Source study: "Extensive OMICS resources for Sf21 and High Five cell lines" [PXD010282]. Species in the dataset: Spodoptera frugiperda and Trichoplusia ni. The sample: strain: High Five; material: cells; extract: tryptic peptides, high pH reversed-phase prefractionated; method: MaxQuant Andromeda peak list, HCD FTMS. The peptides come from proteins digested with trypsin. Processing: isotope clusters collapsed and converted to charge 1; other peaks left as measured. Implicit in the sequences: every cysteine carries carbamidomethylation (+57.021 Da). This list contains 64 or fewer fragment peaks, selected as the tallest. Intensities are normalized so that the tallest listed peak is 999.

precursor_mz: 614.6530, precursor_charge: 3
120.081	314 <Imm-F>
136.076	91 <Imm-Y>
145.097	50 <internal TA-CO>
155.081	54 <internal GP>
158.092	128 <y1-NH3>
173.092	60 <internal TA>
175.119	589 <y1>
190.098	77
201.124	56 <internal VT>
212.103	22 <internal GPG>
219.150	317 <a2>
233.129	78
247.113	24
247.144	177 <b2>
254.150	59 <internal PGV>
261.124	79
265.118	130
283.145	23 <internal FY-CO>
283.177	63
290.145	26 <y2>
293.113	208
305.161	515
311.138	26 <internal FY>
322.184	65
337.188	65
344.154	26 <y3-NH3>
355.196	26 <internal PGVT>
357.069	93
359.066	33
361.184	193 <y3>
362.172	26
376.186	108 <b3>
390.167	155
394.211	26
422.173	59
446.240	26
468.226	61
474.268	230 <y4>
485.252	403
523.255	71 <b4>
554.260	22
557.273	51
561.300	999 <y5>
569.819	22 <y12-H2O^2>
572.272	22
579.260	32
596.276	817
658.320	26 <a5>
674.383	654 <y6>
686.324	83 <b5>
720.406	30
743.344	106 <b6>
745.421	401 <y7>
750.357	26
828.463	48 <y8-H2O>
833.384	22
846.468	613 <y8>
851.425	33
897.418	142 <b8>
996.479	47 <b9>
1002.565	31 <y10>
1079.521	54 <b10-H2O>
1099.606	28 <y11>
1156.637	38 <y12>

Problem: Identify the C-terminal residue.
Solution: Arginine, written R.

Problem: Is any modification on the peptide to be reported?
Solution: No modifications to list.

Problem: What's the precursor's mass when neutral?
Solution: That works out to 1840.937 Da: (m/z − 1.00728) × 3.

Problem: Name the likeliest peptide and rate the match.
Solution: FVEFYGPGVTALSIADR - 0.99

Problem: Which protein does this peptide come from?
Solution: Cytoplasmic aconitate hydratase (LOC113491646, A0A7E5V8A9, Trichoplusia ni), residues 280 to 296.

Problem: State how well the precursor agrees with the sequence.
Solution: m/z (calc) = 614.6526; error = +0.7 ppm.

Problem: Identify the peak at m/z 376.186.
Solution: m/z 376.186 is due to b3, that is, the first 3 residues (FVE), charge 1+.

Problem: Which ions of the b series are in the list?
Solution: b2, b3, b4, b5, b6, b8 and b9.